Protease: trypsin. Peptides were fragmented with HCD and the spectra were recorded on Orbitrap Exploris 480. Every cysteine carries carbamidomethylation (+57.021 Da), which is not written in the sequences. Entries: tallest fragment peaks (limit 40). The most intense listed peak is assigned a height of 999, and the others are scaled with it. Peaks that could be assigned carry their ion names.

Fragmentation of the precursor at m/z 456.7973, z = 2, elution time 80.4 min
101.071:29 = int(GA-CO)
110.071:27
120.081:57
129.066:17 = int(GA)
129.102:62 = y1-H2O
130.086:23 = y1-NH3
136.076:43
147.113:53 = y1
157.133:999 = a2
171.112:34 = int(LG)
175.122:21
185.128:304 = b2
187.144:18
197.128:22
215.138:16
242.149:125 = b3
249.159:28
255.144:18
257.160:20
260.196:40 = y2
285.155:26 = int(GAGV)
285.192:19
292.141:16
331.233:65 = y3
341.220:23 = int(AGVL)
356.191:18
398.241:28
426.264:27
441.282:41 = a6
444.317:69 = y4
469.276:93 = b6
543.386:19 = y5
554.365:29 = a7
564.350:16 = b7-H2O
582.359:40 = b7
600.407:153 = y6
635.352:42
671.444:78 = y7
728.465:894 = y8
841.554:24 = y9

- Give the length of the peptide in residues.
  10 amino acid residues.

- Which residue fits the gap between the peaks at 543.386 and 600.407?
  Observed difference: 57.021. Matching residue: glycine (G). Residue mass: 57.021.

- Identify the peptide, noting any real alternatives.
  ALGAGVLALK
Match probability: 99%